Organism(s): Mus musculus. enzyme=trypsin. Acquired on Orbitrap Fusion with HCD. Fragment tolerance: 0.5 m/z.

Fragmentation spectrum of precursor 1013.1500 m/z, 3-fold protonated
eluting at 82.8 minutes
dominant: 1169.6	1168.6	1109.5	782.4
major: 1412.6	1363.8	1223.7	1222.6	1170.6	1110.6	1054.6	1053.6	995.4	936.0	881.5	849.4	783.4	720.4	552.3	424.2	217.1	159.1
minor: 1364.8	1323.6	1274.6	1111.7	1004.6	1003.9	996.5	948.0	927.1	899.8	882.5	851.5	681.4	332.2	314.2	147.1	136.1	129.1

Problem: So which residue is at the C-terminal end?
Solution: Lysine, symbol K.

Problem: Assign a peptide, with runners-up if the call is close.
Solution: RVGMYLEGFDPFSQSTLNNVTEQNYK (0.99)

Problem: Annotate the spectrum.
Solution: a1+ or y1-H2O+ = 129.1; immonium Y = 136.1; y1+ = 147.1; y3+ = 424.2; y4+ = 552.3; y5+ = 681.4; b6+ = 720.4; y6+ = 782.4; y6+ iso1 = 783.4; b7+ = 849.4; y7+ = 881.5; y7+ iso1 = 882.5; y8+ = 995.4; y8+ iso1 = 996.5; b9+ = 1053.6; b9+ iso1 = 1054.6; y9+ = 1109.5; y9+ iso1 = 1110.6; b10+ = 1168.6; b10+ iso1 = 1169.6; y10+ = 1222.6; y10+ iso1 = 1223.7; y11+ = 1323.6; b12+ = 1412.6

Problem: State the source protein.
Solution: Rho GTPase-activating protein 7 (Dlc1, Q9R0Z9), residues 336 to 361.

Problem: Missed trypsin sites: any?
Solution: Number missed: 1, directly after R1.

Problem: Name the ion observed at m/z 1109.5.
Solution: m/z 1109.5 represents y9+, namely the last 9 residues (NNVTEQNYK), charge 1+.

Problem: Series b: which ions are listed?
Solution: b6, b7, b9, b10 and b12.